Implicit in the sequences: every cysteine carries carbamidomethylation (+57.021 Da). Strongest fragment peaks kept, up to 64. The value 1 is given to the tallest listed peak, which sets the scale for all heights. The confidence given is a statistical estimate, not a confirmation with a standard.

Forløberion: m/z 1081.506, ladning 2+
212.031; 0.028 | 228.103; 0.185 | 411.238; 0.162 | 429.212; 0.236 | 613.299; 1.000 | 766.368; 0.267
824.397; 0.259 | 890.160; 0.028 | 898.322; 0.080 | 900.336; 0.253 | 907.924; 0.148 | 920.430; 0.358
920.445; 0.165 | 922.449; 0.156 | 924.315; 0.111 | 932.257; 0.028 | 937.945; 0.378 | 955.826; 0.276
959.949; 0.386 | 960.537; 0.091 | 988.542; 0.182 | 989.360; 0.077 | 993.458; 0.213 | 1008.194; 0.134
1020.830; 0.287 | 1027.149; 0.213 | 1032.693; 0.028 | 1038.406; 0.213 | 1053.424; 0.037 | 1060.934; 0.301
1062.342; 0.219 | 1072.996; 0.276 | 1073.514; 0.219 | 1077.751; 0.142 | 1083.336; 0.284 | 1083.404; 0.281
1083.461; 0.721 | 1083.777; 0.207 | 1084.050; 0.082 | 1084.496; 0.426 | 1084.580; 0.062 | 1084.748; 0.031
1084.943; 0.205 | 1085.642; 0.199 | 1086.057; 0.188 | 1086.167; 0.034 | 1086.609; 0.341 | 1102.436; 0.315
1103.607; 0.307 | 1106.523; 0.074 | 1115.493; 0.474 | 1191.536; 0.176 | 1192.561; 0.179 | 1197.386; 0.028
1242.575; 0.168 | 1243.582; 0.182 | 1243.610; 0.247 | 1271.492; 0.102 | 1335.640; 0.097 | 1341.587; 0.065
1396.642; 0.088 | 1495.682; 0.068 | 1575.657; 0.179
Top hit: RAPNSSPNFSPSPGPGPSPSPQ
Est. probability: 60%
Measured neutral mass: 2160.997 Da
Fragment annotation: {"b6": 613.299, "y8": 766.368, "b8": 824.397, "b19-17^2": 907.924, "y10": 920.445, "b20^2": 959.949, "prec-17^2": 1072.996, "y13": 1191.536, "b12": 1242.575, "b12 13C": 1243.582, "b14": 1396.642}

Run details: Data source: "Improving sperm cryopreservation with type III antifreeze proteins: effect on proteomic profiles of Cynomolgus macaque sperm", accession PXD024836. The sample: organism: Macaca fascicularis; material: sperm. enzyme=trypsin. Data acquired on timsTOF Pro.